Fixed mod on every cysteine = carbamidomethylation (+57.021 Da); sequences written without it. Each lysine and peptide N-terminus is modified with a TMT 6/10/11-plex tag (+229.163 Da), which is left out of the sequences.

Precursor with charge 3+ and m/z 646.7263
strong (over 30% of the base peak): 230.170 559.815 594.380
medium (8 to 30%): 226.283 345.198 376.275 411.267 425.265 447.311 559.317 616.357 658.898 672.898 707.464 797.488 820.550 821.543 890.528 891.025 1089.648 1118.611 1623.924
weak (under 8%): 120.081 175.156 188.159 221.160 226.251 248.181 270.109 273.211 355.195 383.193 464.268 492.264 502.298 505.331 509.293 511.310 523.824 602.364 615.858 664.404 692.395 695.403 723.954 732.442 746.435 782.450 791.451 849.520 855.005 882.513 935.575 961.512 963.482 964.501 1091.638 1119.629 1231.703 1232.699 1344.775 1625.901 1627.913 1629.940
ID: DFKPGDLIFAK
Conf.: 0.99
PTMs: only the fixed ones; Formula: C84[13C]12H151N16[15N]3O22; Precursor error: -1.2 ppm; Protein match: PC4 and SFRS1-interacting protein (PSIP1, O75475); Position in protein: 4-14; Protein's organism: Homo sapiens; Order taken from the database: P4-G5
Ion assignments: 120.081: imm. F, 230.170: cleaved tag, 270.109: int. PGD, 345.198: b1, 376.275: y1, 383.193: int. PGDL, 425.265: b3++, 447.311: y2, 464.268: a2, 492.264: b2, 502.298: b5++, 505.331: int. FK, 559.815: b6++, 594.380: y3, 616.357: b7++, 672.898: b8++, 707.464: y4, 723.954: y9++, 746.435: b9++, 797.488: y10++, 820.550: y5, 849.520: b3, 935.575: y6, 1089.648: y8, 1118.611: b6, 1231.703: b7, 1232.699: b7 M+1

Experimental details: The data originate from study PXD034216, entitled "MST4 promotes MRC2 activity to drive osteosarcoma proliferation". The sample is from Homo sapiens. Sample details: strain: SaOS-2; material: osteosarcoma cells; tmt mix: MST4 overexpression and empty vector control, three replicates each. Peptides were produced with trypsin as the protease. Data were collected with HCD fragmentation on Orbitrap Fusion.